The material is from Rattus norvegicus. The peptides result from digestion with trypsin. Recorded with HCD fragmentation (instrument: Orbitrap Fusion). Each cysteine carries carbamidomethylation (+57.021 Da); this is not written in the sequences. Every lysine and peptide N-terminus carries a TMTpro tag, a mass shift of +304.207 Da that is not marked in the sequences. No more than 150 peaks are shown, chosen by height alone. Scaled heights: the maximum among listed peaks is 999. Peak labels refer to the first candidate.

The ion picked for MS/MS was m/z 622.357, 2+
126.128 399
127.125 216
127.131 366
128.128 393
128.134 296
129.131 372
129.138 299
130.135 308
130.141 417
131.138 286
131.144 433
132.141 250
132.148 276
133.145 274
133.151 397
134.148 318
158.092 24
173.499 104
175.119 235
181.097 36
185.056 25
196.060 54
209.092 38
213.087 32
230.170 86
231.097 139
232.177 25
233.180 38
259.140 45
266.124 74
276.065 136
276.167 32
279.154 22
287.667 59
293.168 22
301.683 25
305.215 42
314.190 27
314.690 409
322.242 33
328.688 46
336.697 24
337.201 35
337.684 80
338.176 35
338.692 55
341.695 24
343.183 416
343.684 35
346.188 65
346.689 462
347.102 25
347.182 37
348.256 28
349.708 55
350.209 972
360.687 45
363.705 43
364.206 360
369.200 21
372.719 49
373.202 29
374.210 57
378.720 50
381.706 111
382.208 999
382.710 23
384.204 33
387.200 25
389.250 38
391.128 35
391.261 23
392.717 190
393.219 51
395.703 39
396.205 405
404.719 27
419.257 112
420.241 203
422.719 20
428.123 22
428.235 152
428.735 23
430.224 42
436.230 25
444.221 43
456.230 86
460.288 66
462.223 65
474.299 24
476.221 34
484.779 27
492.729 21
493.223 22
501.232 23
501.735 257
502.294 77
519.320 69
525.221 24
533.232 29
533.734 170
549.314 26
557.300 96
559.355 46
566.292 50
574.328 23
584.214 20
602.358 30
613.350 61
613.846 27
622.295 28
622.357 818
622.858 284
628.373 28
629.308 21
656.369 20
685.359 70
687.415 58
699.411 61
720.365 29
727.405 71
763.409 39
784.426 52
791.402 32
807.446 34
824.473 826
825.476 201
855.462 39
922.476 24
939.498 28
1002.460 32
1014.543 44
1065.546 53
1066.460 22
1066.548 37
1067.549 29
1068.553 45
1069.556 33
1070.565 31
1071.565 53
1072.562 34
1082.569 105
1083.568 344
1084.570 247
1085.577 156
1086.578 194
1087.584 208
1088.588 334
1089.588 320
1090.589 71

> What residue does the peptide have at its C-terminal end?
R, that is, arginine.

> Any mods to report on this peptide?
No, none.

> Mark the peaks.
175.119	y1+
276.167	y2+
389.250	y3+
460.288	y4+
559.355	y5+
687.415	y6+
824.473	y7+
420.241	b1+
557.300	b2+
685.359	b3+
784.426	b4+
392.717	b4++
855.462	b5+
428.235	b5++
484.779	b6++
158.092	y1-NH3+
259.140	y2-NH3+
807.446	y7-NH3+
384.204	b4-NH3++
613.350	p-H2O++
622.357	p++
436.230	HQVA internal
305.215	intact tag
126.128	reporter ion
127.125	reporter ion
127.131	reporter ion
128.128	reporter ion
128.134	reporter ion
129.131	reporter ion
129.138	reporter ion
130.135	reporter ion
130.141	reporter ion
131.138	reporter ion
131.144	reporter ion
132.141	reporter ion
132.148	reporter ion
133.145	reporter ion
133.151	reporter ion
134.148	reporter ion
393.219	b4++ iso1
428.735	b5++ iso1
613.846	p-H2O++ iso1
622.858	p++ iso1
825.476	y7+ iso1

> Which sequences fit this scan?
DHQVALTR
Conf.: 0.99